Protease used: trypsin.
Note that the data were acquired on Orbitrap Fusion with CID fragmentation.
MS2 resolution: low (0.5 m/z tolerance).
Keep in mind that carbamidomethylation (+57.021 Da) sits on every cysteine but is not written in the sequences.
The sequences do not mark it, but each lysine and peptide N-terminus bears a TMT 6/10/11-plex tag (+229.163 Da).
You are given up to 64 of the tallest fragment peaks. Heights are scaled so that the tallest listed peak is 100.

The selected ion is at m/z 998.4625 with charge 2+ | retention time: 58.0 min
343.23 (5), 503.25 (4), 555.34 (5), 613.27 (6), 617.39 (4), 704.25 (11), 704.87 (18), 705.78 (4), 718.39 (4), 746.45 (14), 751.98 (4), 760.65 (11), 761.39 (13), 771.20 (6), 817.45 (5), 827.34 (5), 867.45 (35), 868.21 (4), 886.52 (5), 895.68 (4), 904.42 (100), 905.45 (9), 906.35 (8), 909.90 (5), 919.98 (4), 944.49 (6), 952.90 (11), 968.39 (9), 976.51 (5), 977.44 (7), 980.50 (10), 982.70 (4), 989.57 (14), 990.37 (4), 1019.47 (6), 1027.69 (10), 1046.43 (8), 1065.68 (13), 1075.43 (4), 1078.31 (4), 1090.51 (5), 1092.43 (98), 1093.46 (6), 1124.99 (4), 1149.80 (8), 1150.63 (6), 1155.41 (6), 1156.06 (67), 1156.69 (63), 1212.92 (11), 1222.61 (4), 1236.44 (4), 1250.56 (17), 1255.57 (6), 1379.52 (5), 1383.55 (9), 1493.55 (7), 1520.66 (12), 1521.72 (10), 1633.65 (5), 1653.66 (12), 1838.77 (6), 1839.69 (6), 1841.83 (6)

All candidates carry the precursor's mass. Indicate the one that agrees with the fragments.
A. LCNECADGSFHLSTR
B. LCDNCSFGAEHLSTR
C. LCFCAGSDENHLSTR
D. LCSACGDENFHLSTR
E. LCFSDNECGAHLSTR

LCNECADGSFHLSTR (A). Matched b and y ions: 23 for A, 11 for B, 11 for C, 13 for D and 12 for E.

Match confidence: confident, 99%
Peak annotations: y5 (613.27), y8 (904.42), y9 (1019.47), y10 (1090.51), y11 (1250.56), y12 (1379.52), y13 (1493.55), y14 (1653.66), y14^2 (827.34), b1 (343.23), b2 (503.25), b3 (617.39), b4 (746.45), b5 (906.35), b6 (977.44), b7 (1092.43), b9 (1236.44), b10 (1383.55), b11 (1520.66), b12 (1633.65), b12^2 (817.45), y8-18 (886.52), b7-17 (1075.43), a4 (718.39), p-18^2 (989.57), y8 13C (905.45), b7 13C (1093.46), b11 13C (1521.72)